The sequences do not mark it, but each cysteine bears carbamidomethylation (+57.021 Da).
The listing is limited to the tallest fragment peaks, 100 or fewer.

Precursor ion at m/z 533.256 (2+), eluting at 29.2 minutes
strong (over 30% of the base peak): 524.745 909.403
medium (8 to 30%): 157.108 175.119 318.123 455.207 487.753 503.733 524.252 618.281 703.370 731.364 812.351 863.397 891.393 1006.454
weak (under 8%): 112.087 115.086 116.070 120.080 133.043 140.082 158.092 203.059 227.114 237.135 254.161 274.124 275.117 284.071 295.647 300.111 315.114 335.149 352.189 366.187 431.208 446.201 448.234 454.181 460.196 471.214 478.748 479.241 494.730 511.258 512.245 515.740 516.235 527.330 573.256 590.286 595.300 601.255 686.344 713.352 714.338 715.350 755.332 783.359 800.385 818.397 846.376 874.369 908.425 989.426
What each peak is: prec-NH3++ at 524.745, y7+ at 909.403, prec-H2O++ at 524.252, b6+ at 731.364, y1+ at 175.119, y1-H2O+ at 157.108, b7+ at 891.393, y2-NH3+ at 318.123, y6+ at 812.351, y7++ at 455.207, b5+ at 618.281, a6+ at 703.370, a7+ at 863.397, C(cam) immonium at 133.043, y1-NH3+ at 158.092, R-NH3 immonium at 112.087, b2+ at 254.161, b6-NH3+ at 714.338, b4+ at 471.214, a5+ at 590.286, y5+ at 755.332, y4+ at 595.300, b7-NH3+ at 874.369, b5-NH3+ at 601.255, F immonium at 120.080, y3-NH3+ at 431.208, b2-NH3+ at 237.135, y3+ at 448.234, y2+ at 335.149, b6++ at 366.187, b7++ at 446.201, PGC internal at 315.114, b6-H2O+ at 713.352, b4-NH3+ at 454.181
Rank 1: RPGCFLCR [very strong, 99%]
PTMs: only the fixed ones
Calculated mass: 1064.5008 Da
Cleavages seen: 7 of 7
Taxon: Homo sapiens
Order not fixed by the main ion series: none

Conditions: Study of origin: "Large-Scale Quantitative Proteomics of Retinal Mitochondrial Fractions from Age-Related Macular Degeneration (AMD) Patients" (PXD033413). Derived from Homo sapiens. Sample conditions: material: retinal pigment epithelium, organelle-enriched fraction; clinical group: early AMD (Minnesota Grading System stage 2). Peptides were produced with trypsin as the protease. Instrument used: Orbitrap Fusion Lumos.